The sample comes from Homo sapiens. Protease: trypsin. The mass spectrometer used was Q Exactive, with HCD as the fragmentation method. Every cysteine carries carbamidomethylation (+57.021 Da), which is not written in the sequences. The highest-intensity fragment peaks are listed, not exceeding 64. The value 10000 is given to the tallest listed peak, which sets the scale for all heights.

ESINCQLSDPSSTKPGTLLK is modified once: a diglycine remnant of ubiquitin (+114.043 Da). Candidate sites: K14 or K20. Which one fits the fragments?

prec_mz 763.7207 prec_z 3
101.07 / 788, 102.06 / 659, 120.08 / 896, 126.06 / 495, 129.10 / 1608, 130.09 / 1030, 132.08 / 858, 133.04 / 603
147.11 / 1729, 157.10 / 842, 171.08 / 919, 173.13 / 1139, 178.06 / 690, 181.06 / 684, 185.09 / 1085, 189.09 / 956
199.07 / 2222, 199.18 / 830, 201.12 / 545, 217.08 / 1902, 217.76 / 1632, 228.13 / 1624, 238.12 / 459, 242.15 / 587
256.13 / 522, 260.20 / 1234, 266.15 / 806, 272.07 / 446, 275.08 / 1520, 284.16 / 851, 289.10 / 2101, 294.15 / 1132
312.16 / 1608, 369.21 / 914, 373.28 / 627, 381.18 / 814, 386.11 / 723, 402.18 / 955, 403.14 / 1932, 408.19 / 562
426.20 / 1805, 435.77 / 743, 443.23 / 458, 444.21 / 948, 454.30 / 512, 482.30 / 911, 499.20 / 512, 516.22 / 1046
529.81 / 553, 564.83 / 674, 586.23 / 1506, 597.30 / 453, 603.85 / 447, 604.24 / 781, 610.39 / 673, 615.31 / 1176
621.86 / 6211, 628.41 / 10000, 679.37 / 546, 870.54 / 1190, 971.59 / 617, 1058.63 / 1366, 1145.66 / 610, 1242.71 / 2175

K14 carries the modification: ESINCQLSDPSSTK[GG]PGTLLK. The modification must be on K14, not on K20, to fit y1 at 147.11, y2 at 260.20 and y6 at 628.41.

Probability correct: 99%
Assignments:
m/z 628.41: y6
m/z 621.86: y11 2+
m/z 199.07: b2-H2O
m/z 1242.71: y11
m/z 289.10: internal CQ
m/z 403.14: internal NCQ
m/z 217.08: b2
m/z 426.20: b4-H2O
m/z 147.11: y1
m/z 228.13: internal IN
m/z 129.10: y1-H2O
m/z 312.16: b3-H2O
m/z 275.08: internal NC
m/z 586.23: b5-H2O
m/z 1058.63: y9
m/z 260.20: y2
m/z 870.54: y7
m/z 615.31: internal PSSTK[GG]
m/z 173.13: internal SI-CO
m/z 185.09: internal PS
m/z 516.22: internal INCQ
m/z 130.09: y1-NH3
m/z 189.09: a2
m/z 402.18: internal CQL
m/z 444.21: b4
m/z 369.21: internal PGTL
m/z 482.30: internal PGTLL
m/z 157.10: internal PS-CO
m/z 101.07: immonium Q
m/z 604.24: b5
m/z 435.77: y7 2+
m/z 610.39: y6-H2O
m/z 102.06: a1
m/z 373.28: y3
m/z 971.59: y8
m/z 1145.66: y10
m/z 133.04: immonium C(cam)
m/z 242.15: internal QL
m/z 529.81: y9 2+
m/z 679.37: y12 2+
m/z 201.12: internal SI
m/z 256.13: internal PGT
m/z 238.12: internal PGT-H2O